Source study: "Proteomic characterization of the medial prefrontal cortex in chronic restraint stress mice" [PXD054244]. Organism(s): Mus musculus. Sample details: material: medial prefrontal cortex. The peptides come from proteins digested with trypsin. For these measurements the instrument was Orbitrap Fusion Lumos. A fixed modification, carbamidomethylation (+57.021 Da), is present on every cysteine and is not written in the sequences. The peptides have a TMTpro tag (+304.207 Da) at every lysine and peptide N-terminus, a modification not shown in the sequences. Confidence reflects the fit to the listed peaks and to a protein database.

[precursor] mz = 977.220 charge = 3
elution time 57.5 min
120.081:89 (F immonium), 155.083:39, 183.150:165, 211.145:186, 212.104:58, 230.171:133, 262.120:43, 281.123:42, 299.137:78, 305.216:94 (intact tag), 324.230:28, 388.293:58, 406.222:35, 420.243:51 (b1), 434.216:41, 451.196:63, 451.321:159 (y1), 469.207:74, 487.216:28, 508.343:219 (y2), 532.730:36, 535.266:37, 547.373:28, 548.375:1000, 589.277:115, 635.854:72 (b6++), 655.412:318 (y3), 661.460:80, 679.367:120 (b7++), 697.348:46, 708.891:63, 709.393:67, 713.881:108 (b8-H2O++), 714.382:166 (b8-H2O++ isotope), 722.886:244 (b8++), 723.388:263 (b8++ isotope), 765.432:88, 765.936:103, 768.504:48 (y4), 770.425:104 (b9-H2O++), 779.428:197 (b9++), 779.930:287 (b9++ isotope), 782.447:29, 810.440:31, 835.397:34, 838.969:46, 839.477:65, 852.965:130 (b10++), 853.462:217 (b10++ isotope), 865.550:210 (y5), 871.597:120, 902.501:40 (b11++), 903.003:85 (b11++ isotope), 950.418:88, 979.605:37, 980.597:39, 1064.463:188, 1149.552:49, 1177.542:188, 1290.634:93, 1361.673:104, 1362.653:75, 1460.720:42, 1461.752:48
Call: DKETGMSSLFVFNPIFGK
Confidence in the match: 99%
Calculated mass: 2928.6241 Da; Backbone bonds with an ion: 12 of 17; From protein: ER membrane protein complex subunit 1 (Emc1, Q8C7X2); Protein positions: 597-614; Species: Mus musculus; Measured neutral mass: 2928.638 Da